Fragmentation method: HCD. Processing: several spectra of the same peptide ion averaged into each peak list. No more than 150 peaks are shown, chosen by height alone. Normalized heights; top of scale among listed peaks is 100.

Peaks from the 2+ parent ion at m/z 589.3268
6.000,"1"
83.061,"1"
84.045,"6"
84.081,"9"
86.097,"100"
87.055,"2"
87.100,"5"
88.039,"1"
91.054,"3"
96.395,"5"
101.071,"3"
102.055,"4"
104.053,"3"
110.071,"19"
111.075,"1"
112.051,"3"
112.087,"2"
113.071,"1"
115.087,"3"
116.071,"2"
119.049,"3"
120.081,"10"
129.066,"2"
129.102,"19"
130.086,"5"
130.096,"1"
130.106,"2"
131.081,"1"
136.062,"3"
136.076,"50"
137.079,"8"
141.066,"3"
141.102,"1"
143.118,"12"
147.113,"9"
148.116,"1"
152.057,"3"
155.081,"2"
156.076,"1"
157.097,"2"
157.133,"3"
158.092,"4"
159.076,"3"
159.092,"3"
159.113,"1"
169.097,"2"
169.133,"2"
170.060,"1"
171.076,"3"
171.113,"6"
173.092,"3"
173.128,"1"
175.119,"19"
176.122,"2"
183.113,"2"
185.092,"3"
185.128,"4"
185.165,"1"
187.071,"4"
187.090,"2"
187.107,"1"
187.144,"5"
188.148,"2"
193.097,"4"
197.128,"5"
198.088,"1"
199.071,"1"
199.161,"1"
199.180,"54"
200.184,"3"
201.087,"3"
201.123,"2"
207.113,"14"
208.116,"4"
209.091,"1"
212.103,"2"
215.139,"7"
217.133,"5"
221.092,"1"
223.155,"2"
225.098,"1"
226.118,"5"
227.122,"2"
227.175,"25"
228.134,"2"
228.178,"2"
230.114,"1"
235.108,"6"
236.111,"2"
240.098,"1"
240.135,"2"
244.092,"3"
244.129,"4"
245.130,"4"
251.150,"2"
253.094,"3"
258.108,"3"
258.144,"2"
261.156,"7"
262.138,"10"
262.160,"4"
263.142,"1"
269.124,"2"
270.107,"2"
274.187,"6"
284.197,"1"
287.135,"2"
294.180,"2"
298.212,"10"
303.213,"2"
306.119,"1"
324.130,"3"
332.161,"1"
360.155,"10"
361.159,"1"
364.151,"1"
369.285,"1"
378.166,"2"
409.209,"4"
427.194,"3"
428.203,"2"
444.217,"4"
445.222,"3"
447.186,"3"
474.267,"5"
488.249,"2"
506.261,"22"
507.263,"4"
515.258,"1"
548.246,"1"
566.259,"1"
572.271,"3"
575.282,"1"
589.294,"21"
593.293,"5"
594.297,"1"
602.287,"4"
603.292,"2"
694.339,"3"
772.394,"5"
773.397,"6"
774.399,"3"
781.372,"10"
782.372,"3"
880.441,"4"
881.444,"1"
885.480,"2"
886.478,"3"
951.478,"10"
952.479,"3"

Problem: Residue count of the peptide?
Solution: The peptide is 11 residues long.

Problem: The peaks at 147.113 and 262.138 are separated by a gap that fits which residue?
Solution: With a residue mass of 115.027, aspartate (D) matches the gap of 115.025.

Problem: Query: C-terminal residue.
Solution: K = lysine.

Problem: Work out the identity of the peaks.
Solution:
imm. L/I: 86.097
a2: 199.180
b2: 227.175
y4: 506.261
y1-18: 129.102
int AV-28: 143.118
int PFD: 360.155
b3: 298.212
y7: 781.372
imm. F: 120.081
y9: 951.478
y2: 262.138
y1: 147.113
imm. K-17: 84.081
int AV: 171.113
int PF-28: 217.133
imm. L/I 13C: 87.100
y5: 593.293
y1-17: 130.086
y3: 409.209
y8: 880.441
y2-18: 244.129
int IA: 185.128
int PF: 245.130
y4 13C: 507.263
int IA-28: 157.133
y9 13C: 952.479
y6: 694.339
a2 13C: 200.184
int SP: 185.092
int SPFD: 447.186
y7 13C: 782.372
y4-18: 488.249
y1-18 13C: 130.106
int AVS: 258.144
int SP-28: 157.097
b2 13C: 228.178
int VS-18: 169.097
int AVS-18: 240.135
y5-18: 575.282
int PFD 13C: 361.159
int VS: 187.107
int VS-28: 159.113
y8 13C: 881.444
y1 13C: 148.116
y5 13C: 594.297
imm. D: 88.039
y2 13C: 263.142
int SPF: 332.161
int IAV: 284.197

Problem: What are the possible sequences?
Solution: LIAVSTSPFDK, firm

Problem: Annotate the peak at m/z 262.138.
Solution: Peak m/z 262.138 -> y2: the last 2 residues (DK), charge 1+.

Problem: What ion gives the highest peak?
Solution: m/z 86.097 is assigned as imm. L/I, that is, the immonium ion of leucine or isoleucine.

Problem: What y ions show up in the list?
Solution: y1, y2, y3, y4, y5, y6, y7, y8 and y9.

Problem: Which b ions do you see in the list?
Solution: b2 and b3.